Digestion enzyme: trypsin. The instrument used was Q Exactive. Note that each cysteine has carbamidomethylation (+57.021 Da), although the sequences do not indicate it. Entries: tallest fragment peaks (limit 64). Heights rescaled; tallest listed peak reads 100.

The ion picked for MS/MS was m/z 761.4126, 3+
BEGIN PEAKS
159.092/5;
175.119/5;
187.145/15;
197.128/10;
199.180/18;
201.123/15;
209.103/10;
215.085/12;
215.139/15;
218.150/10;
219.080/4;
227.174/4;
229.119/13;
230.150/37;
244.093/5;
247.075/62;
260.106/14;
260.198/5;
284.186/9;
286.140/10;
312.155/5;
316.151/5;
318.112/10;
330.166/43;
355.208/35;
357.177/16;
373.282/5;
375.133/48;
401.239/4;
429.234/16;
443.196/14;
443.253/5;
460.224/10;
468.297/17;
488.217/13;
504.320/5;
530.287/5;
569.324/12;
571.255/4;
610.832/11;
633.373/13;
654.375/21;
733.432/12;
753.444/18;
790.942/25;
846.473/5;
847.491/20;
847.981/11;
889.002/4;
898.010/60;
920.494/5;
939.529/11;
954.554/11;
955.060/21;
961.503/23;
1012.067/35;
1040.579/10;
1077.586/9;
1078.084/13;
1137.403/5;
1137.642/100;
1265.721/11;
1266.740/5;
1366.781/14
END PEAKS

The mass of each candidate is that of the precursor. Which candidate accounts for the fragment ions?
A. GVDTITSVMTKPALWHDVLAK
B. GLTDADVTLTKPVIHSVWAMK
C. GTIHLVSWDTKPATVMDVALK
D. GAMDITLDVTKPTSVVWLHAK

D.

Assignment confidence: 0.99
Marked peaks:
218.150 → y2
355.208 → y3
468.297 → y4
654.375 → y5
753.444 → y6
1040.579 → y9
1137.642 → y10
569.324 → y10(2+)
633.373 → y11(2+)
1366.781 → y12
733.432 → y13(2+)
790.942 → y14(2+)
847.491 → y15(2+)
898.010 → y16(2+)
954.554 → y17(2+)
1012.067 → y18(2+)
1077.586 → y19(2+)
260.106 → b3
375.133 → b4
488.217 → b5
201.123 → y2-NH3
889.002 → y16-H2O(2+)
571.255 → b6-H2O
460.224 → a5
187.145 → internal-IT-CO
197.128 → internal-IT-H2O
209.103 → internal-HA
215.139 → internal-IT
219.080 → internal-MD-CO
229.119 → internal-DI
230.150 → internal-TK
247.075 → internal-MD
286.140 → internal-PTS
312.155 → internal-DIT-H2O
316.151 → internal-DVT
318.112 → internal-AMD
330.166 → internal-DIT
429.234 → internal-TLDV
443.253 → internal-DITL
159.092 → immonium W
955.060 → y17(2+) iso1
1078.084 → y19(2+) iso1
Probable second peptide in the scan: IITHPNFNGNTLDNDIMLIK (3+, m/z 761.73): b2 227.174, y2 260.198, y3 373.282, y4 504.320, y7 846.473, y8 961.503